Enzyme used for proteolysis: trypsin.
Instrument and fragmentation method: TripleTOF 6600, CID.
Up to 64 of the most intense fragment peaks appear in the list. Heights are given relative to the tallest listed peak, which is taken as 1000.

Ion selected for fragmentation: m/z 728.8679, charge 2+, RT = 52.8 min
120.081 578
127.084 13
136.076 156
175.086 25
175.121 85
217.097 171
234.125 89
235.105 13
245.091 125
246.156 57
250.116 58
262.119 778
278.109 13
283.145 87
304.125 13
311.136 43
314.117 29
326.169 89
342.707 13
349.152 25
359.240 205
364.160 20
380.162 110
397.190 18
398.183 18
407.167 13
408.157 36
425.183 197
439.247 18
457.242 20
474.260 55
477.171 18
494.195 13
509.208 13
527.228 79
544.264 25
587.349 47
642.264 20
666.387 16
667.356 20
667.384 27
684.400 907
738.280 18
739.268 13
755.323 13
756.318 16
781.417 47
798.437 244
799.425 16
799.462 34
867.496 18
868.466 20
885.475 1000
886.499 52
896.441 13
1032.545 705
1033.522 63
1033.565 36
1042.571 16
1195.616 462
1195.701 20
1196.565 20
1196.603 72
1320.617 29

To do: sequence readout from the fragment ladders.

With a charge of 2+, the precursor at m/z 728.8679 amounts to 1455.721 Da as a neutral molecule.

y series, reading in from the C-terminus, initial value water plus a proton (19.018):
y1 175.121: +156.103 = R
y2 246.156: +71.035 = A
y3 359.240: +113.084 = L/I
y4 474.260: +115.020 = D
y5 587.349: +113.089 = L/I
y6 684.400: +97.051 = P
y7 798.437: +114.037 = N
y8 885.475: +87.038 = S
y9 1032.545: +147.070 = F
y10 1195.616: +163.071 = Y
Subtracting the last y ion from MH+: 261.11 = maybe F + N; order not shown

b series, read from the N-terminus, starting from a proton (1.007):
b2 262.119: +261.112 = maybe F + N; order not shown
b3 425.183: +163.064 = Y

These singly charged ions give only part of the sequence: [261.112]YFSNPLDLAR. Each L may be isoleucine.

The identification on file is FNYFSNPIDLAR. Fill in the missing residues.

Gap 261.112 -> FN (261.111)
The peptide's calculated mass is 1455.715 Da.

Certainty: secure
Fragment annotation: 120.081 is F immonium | 136.076 is Y immonium | 175.121 is y1 | 217.097 is int(FS-H2O) | 234.125 is a2 | 235.105 is int(FS) | 245.091 is b2-NH3 | 246.156 is y2 | 262.119 is b2 | 283.145 is int(YF-CO) | 311.136 is int(YF) | 326.169 is int(PID) | 342.707 is y6++ | 349.152 is int(FSN) | 359.240 is y3 | 397.190 is a3 | 407.167 is b3-H2O | 408.157 is b3-NH3 | 425.183 is b3 | 457.242 is y4-NH3 | 474.260 is y4 | 587.349 is y5 | 642.264 is b5-NH3 | 666.387 is y6-H2O | 667.384 is y6-NH3 | 684.400 is y6 | 755.323 is b6-H2O | 781.417 is y7-NH3 | 798.437 is y7 | 868.466 is y8-NH3 | 885.475 is y8 | 1032.545 is y9 | 1195.616 is y10